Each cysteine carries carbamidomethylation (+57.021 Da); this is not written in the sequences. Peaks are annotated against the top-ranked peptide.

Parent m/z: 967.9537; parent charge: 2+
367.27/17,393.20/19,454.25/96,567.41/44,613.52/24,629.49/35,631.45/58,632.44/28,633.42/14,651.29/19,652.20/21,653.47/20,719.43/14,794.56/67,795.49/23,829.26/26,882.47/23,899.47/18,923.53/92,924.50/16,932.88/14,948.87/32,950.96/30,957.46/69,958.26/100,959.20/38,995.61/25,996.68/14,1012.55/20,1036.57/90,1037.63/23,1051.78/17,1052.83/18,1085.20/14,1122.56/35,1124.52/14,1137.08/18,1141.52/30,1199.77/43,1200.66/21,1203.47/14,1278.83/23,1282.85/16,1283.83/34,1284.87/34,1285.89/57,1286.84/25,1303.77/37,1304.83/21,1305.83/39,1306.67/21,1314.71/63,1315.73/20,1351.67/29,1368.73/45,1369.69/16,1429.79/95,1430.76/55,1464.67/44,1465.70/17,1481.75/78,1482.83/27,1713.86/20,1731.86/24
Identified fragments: y3 = 367.27 | b3 = 393.20 | y4 = 454.25 | y5 = 567.41 | b6-NH3 = 719.43 | y7 = 794.56 | y7 M+1 = 795.49 | y14++ = 829.26 | b7-NH3 = 882.47 | b7 = 899.47 | y8 = 923.53 | y8 M+1 = 924.50 | b8 = 1012.55 | y9 = 1036.57 | y9 M+1 = 1037.63 | b9-NH3 = 1124.52 | b9 = 1141.52 | y10 = 1199.77 | y10 M+1 = 1200.66 | y11 = 1314.71 | y11 M+1 = 1315.73 | b11-NH3 = 1351.67 | b11 = 1368.73 | b11 M+1 = 1369.69 | y12 = 1429.79 | y12 M+1 = 1430.76 | b12 = 1481.75 | b12 M+1 = 1482.83 | b14-H2O = 1713.86 | b14 = 1731.86
Sequence: YDNLDDYLENIISYGK, 99%
PTMs: none
Elemental formula: C87H127N19O31
Error: -0.9 ppm
Bonds covered: 12 of 15
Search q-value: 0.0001
Neutral mass: 1933.893 Da

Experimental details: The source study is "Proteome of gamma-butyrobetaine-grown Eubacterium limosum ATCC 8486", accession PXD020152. Sampled organism(s): Eubacterium limosum. Experimental condition: strain: ATCC 8486; genome: CP019962.1; material: cells; treatment: gamma-butyrobetaine as growth substrate; dose: 50 mM; medium: defined anaerobic low salt medium. Enzymatic digestion was performed using trypsin. Instrument of acquisition: Orbitrap Fusion. Low-resolution MS/MS; allow 0.5 m/z on fragment masses.